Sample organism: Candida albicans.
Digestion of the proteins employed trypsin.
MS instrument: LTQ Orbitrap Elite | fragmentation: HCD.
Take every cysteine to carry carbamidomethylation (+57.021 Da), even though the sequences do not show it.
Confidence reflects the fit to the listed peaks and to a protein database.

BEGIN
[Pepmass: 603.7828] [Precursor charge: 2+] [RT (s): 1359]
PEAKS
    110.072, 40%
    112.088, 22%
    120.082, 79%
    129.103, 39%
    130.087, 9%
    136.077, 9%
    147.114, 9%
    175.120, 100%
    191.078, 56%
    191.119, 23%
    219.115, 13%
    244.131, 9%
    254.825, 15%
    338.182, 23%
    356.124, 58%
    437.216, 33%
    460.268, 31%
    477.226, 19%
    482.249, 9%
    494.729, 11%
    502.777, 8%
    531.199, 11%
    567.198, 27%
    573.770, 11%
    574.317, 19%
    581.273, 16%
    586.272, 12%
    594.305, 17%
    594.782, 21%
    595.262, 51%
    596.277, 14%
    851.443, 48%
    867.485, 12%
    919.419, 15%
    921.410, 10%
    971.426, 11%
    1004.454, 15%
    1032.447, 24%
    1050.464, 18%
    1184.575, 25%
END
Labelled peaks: 175.120 -> y1; 594.305 -> y4; 851.443 -> y6; 494.729 -> y7²⁺; 219.115 -> b2; 356.124 -> b3; 1032.447 -> b8; 971.426 -> y7-NH3; 191.119 -> a2; 1004.454 -> a8; 594.782 -> precursor-H2O²⁺; 112.088 -> imm R-NH3; 120.082 -> imm F; 136.077 -> imm Y
Candidate: FADKEQYQR, carrying a sodium ion in place of a proton (+21.982 Da) at an undetermined site
Confidence in the match: 0.90
Alternative assignments: none
Organism: Candida albicans
Neutral mass: 1205.551 Da